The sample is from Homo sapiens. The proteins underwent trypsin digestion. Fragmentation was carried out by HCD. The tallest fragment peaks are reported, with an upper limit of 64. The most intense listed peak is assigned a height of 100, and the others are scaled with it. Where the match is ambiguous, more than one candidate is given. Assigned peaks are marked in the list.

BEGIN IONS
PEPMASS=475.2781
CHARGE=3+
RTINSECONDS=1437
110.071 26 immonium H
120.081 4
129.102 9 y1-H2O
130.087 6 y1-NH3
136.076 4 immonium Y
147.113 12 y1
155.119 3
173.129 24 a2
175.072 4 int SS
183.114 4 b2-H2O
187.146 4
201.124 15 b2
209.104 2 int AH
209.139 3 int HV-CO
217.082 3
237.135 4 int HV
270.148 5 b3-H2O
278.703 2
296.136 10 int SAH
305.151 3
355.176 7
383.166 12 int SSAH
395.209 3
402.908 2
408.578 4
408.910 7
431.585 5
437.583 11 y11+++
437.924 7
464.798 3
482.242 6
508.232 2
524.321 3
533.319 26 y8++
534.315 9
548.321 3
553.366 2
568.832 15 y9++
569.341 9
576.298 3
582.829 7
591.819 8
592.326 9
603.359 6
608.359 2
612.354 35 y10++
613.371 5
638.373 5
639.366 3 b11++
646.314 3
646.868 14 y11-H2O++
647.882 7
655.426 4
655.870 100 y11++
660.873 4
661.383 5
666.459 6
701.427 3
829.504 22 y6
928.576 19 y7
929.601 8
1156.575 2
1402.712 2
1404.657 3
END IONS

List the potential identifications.
LSSAHVYLRLHK, probability 99%